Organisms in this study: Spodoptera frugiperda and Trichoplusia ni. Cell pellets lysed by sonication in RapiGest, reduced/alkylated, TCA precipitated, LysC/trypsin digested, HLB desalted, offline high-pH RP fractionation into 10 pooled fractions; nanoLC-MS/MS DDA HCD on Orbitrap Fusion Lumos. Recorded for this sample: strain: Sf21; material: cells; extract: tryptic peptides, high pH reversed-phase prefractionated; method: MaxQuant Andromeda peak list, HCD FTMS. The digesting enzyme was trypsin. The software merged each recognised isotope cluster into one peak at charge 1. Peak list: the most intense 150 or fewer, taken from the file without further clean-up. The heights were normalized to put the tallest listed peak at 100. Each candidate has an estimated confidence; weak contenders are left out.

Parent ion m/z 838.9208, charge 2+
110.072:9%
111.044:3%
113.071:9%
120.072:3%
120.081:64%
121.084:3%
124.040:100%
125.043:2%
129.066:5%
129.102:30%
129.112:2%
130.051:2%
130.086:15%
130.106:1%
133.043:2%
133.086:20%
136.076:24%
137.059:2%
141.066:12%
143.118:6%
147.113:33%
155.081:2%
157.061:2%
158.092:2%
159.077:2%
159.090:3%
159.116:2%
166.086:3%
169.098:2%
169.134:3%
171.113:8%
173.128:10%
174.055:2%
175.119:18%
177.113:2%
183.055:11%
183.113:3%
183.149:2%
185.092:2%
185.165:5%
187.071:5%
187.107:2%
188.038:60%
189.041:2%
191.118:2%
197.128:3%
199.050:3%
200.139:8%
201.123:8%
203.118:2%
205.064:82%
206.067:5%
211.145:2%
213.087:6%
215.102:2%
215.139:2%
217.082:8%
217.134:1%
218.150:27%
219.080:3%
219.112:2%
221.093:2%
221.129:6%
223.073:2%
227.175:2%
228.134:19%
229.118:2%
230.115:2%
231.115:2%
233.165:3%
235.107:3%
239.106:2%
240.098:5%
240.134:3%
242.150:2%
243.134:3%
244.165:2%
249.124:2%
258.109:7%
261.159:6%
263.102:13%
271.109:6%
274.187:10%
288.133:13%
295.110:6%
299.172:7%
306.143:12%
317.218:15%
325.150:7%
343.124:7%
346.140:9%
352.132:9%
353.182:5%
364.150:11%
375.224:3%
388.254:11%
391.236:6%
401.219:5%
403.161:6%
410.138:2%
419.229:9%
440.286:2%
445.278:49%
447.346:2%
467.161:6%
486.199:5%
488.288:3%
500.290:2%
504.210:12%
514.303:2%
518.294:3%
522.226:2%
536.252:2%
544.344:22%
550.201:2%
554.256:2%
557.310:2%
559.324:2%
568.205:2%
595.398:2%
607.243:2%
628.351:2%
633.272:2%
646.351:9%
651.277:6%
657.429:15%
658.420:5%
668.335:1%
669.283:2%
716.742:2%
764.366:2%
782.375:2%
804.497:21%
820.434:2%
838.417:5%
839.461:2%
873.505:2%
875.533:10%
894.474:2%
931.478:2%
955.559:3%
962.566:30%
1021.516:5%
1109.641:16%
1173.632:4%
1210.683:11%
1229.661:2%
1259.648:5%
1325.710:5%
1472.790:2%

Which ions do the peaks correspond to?
- 205.064: b2
- 120.081: imm F
- 445.278: y5
- 147.113: y1
- 962.566: y10
- 129.102: y1-H2O
- 218.150: y2
- 544.344: y6
- 804.497: y8
- 228.134: internal VGA
- 1109.641: y11
- 317.218: y3
- 657.429: y7
- 130.086: y1-NH3
- 288.133: b3-CH4SO
- 263.102: internal FD
- 141.066: b2-CH4SO
- 504.210: b5-CH4SO
- 306.143: internal FSA
- 1210.683: y12
- 364.150: internal FDT
- 388.254: y4
- 875.533: y9
- 346.140: internal FDT-H2O
- 352.132: b3
- 419.229: internal SAFL
- 200.139: y2-H2O
- 201.123: y2-NH3
- 217.082: internal DT
- 171.113: internal AV
- 299.172: internal GAVA
- 403.161: b4-CH4SO
- 295.110: internal M[Oxidation]F
- 261.159: internal FL
- 651.277: b6-CH4SO
- 467.161: b4
- 143.118: internal AV-CO
- 221.129: internal TF-CO
- 206.067: b2 iso1
- 129.066: internal GA
- 1325.710: y13
- 121.084: imm F iso1
- 235.107: internal FS
- 233.165: internal FL-CO
- 249.124: internal TF
- 159.077: internal SA
- 410.138: internal M[Oxidation]FD
- 242.150: internal AVA
- 191.118: internal AF-CO
- 1472.790: y14
- 550.201: b5-H2O
- 219.112: internal AF
- 568.205: b5
- 231.115: internal TF-H2O

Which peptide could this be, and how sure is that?
GM[Oxidation]FDTFSAFLVGAVAK - 99%

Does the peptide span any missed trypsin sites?
None were missed.